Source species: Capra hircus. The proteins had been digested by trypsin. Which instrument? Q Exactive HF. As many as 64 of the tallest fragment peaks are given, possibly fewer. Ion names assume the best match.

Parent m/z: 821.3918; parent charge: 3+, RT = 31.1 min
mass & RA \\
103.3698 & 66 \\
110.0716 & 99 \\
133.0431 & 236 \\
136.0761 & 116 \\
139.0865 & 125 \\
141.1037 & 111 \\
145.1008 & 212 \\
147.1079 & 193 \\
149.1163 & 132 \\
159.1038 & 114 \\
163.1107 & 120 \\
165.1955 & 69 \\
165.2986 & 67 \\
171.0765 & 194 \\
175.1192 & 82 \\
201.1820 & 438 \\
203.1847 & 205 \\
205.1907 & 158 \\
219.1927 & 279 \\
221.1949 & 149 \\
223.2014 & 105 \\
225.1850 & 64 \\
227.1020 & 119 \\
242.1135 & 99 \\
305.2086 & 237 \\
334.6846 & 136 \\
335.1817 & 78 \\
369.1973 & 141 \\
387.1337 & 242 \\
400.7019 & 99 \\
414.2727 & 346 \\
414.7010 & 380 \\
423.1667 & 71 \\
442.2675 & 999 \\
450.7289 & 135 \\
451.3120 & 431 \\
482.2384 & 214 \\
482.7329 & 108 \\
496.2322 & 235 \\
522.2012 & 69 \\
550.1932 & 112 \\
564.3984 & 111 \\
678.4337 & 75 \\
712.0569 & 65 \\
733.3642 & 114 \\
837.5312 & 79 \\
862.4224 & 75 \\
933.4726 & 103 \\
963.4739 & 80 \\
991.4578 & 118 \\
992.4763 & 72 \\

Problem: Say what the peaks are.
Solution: 451.3120 is y1+; 564.3984 is y2+; 678.4337 is y3+; 442.2675 is b1+; 334.6846 is b3++; 414.7010 is b4++; 991.4578 is b5+; 496.2322 is b5++; 414.2727 is a1+; 387.1337 is int. PEC[+57.0215]; 423.1667 is int. C[+57.0215]YV; 550.1932 is int. PEC[+57.0215]Y; 110.0716 is Imm-H; 133.0431 is Imm-C(cam); 136.0761 is Imm-Y; 305.2086 is whole tag

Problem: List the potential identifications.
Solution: [+304.2054]-HPEC[+57.0215]YVC[+57.0215]TDC[+57.0215]GTNLK[+304.2054], 99%

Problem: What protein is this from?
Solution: PDZ and LIM domain protein 1 (A0A8C2XZU4), residues 302 to 316 (other genes whose proteins hold it: 4).